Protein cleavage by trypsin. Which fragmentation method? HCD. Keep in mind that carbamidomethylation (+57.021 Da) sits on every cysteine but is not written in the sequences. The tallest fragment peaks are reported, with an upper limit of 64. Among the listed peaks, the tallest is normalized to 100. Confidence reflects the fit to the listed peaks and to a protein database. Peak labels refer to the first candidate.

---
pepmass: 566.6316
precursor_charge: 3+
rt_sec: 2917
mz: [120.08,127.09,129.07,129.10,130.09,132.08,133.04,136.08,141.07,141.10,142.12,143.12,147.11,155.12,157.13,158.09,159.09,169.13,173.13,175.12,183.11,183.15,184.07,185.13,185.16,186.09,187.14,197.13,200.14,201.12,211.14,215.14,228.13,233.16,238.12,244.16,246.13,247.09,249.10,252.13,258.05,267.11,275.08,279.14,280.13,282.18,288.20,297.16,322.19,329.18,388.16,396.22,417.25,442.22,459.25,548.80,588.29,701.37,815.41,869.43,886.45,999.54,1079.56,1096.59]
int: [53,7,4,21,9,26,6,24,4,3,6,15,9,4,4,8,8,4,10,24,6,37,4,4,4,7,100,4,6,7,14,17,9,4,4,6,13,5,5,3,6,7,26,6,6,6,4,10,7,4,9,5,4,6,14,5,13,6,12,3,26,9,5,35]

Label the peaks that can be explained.
120.08 imm(F), 133.04 imm(C(cam)), 157.13 IA-CO internal, 158.09 y1-NH3+, 175.12 y1+, 183.15 LP-CO internal, 185.13 IA internal, 186.09 AN internal, 187.14 a2+, 197.13 b2-H2O+, 200.14 LN-CO internal, 211.14 LP internal, 215.14 b2+, 228.13 LN internal, 247.09 NC-CO internal, 249.10 EH-H2O internal, 267.11 EH internal, 275.08 NC internal, 282.18 PIA internal, 322.19 y2+, 329.18 b3+, 388.16 LNC internal, 396.22 PIAN internal, 442.22 y3-NH3+, 459.25 y3+, 548.80 y9++, 588.29 y4+, 701.37 y5+, 815.41 y6+, 869.43 y7-NH3+, 886.45 y7+, 999.54 y8+, 1079.56 y9-NH3+, 1096.59 y9+

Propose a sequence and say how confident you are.
TLNCLPIANIEHFR - 99%

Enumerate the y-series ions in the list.
y1, y2, y3, y4, y5, y6, y7, y8 and y9.

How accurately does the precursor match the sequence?
The expected m/z is 566.6312, making the error +0.6 ppm.

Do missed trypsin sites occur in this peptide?
None were missed.

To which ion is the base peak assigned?
The signal at m/z 187.14 corresponds to a2+, namely the first 2 residues (TL), charge 1+, minus CO.